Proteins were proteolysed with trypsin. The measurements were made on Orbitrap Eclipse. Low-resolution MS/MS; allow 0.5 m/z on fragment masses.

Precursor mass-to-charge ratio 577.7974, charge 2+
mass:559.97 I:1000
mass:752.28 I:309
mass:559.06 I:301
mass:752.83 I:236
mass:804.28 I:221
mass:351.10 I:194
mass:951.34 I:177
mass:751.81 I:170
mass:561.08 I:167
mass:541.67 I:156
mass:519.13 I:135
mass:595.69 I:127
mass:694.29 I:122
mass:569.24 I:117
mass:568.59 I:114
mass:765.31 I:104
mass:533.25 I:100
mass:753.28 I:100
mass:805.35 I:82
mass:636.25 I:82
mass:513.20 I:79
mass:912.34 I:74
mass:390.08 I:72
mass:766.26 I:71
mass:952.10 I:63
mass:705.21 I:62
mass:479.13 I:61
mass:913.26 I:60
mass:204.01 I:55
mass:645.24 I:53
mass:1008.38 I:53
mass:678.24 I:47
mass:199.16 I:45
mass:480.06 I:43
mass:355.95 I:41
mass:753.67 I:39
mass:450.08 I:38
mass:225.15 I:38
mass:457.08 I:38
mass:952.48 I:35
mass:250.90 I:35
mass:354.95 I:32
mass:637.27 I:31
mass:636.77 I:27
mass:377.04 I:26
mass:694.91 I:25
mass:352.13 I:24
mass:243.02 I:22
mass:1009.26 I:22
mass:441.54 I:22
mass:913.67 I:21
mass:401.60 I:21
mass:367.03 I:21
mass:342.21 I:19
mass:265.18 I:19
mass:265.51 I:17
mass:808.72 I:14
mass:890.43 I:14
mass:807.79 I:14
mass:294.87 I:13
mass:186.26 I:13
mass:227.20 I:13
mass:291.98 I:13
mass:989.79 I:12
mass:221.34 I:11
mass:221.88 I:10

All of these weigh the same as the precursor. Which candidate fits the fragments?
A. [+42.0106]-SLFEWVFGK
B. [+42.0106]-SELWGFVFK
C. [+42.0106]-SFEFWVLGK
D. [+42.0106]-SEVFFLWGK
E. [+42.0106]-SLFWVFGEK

Answer: A
Matched b and y ions by option: 16 for A, 2 for B, 4 for C, 6 for D and 8 for E.

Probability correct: 99%
Labelled peaks:
204.01  y2+
351.10  y3+
450.08  y4+
636.25  y5+
765.31  y6+
912.34  y7+
513.20  y8++
243.02  b2+
390.08  b3+
519.13  b4+
705.21  b5+
804.28  b6+
951.34  b7+
225.15  b2-H2O+
568.59  precursor-H2O++
352.13  y3+ M+1
805.35  b6+ M+1